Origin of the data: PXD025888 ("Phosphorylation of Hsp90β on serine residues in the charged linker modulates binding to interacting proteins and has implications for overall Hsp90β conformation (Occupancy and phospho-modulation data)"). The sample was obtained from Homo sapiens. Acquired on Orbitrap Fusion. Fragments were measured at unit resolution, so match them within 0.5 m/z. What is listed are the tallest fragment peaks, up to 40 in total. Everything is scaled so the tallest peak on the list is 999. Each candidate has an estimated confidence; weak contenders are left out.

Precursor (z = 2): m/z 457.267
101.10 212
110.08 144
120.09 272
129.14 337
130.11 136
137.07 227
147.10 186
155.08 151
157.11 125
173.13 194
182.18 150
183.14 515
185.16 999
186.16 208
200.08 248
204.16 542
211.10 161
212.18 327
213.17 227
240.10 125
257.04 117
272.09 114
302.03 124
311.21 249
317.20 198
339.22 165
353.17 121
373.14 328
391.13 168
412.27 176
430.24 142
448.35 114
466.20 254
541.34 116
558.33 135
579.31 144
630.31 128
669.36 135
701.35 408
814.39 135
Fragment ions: y1 +K[+8.0142] = 155.08 | y2 +G = 212.18 | y3 +V = 311.21 | y4 +T = 412.27 | y6 +AM[+15.9949] = 630.31 | y7 +A = 701.35 | y8 +I = 814.39 | b2 +VI = 213.17 | y1-H2O = 137.07 | a2 = 185.16 | precursor-H2O++ = 448.35
Putative peptide: VIAAM[+15.9949]TVGK[+8.0142] (very high)
Modified residues: oxidation on M5 and a heavy SILAC label on K9; Elemental formula: C33[13C]6H72N8[15N]2O12S; Explained intensity: 35%; Protein's organism: Homo sapiens